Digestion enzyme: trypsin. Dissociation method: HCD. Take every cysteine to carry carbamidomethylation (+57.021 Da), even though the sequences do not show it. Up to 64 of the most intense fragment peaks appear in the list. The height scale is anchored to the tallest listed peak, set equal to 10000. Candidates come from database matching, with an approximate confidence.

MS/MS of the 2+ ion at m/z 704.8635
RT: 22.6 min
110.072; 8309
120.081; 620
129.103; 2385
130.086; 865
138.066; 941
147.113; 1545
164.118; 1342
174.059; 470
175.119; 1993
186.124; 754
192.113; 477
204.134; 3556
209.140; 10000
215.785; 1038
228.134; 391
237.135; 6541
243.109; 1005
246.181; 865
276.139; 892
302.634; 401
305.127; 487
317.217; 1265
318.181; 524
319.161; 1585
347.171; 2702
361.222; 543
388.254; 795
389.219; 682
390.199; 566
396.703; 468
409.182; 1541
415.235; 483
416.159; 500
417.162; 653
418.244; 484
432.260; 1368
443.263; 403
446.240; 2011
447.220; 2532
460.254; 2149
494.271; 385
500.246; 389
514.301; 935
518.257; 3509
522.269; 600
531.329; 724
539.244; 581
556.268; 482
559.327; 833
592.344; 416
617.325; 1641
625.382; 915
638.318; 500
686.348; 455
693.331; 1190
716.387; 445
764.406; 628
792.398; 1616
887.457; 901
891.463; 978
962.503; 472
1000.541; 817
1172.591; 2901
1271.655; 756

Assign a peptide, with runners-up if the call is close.
HVGDLGNVVAGADGK [99%]

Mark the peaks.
{"209.140": "a2", "110.072": "H immonium", "237.135": "b2", "204.134": "y2", "518.257": "y6", "1172.591": "y13", "347.171": "b7²⁺", "447.220": "y5", "129.103": "y1-H2O", "446.240": "b9²⁺", "617.325": "y7", "792.398": "b8", "319.161": "y3", "147.113": "y1", "409.182": "b4", "693.331": "b7", "891.463": "b9", "887.457": "y10", "130.086": "y1-NH3", "1000.541": "y11", "1271.655": "y14", "186.124": "y2-H2O", "764.406": "a8", "522.269": "b5", "390.199": "y4", "962.503": "b10", "396.703": "b8²⁺", "716.387": "y8", "228.134": "internal VAG", "500.246": "y6-H2O", "494.271": "a5"}

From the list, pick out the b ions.
b2, b4, b5, b7, b8, b9 and b10.

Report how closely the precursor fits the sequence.
Theory gives m/z 704.8626; the error is then +1.3 ppm.

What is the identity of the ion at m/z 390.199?
At m/z 390.199: y4, corresponding to the last 4 residues (ADGK), charge 1+.

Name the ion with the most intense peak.
The ion at m/z 209.140 is a2, corresponding to the first 2 residues (HV), charge 1+, minus CO.